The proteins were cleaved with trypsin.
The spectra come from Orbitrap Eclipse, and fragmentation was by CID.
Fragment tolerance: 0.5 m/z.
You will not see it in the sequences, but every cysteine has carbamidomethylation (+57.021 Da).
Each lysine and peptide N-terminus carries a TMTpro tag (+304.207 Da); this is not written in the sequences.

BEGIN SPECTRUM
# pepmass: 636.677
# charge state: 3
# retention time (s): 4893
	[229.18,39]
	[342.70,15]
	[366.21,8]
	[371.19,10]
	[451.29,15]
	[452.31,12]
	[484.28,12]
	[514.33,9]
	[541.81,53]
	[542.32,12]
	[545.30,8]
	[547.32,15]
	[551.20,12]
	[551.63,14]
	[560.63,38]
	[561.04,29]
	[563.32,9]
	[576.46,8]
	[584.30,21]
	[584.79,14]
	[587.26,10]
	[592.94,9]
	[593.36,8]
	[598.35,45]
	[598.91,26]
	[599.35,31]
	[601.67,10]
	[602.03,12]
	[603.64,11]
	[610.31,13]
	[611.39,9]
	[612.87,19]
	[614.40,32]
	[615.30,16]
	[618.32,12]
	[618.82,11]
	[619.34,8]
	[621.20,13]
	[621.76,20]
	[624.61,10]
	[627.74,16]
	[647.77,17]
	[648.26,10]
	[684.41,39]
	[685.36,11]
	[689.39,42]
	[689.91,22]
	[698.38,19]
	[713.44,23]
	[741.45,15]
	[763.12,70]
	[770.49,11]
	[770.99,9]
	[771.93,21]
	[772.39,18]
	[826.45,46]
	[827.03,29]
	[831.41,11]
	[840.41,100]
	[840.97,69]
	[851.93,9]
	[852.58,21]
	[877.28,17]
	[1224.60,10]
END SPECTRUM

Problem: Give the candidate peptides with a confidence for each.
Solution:
#1 IEHGPEDLVTFHPI (0.99)

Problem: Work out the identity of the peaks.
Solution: 229.18 is y(2); 342.70 is b(3)^2; 366.21 is y(3); 371.19 is b(4)^2; 484.28 is b(6)^2; 541.81 is b(7)^2; 547.32 is b(2); 560.63 is b(12)^3; 584.30 is y(10)^2; 598.35 is b(8)^2; 612.87 is y(11)^2; 614.40 is y(5); 615.30 is y(5) isotope; 684.41 is b(3); 685.36 is b(3) isotope; 689.39 is b(10)-18^2; 698.38 is b(10)^2; 713.44 is y(6); 741.45 is b(4); 763.12 is b(11)-18^2; 771.93 is b(11)^2; 826.45 is y(7); 831.41 is b(12)-18^2; 840.41 is b(12)^2; 1224.60 is y(11)

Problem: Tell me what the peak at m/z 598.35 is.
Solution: m/z 598.35 = b(8)^2; the first 8 residues (IEHGPEDL), charge 2+.

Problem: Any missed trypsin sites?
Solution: Missed sites: 0.

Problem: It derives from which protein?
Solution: Streptogrisin-C (Serine protease C) (SGPC) (KY5_0717, A0A291Q2M1), residues 236 to 249.

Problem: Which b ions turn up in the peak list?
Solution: b2, b3, b4, b6, b7, b8, b10, b11 and b12.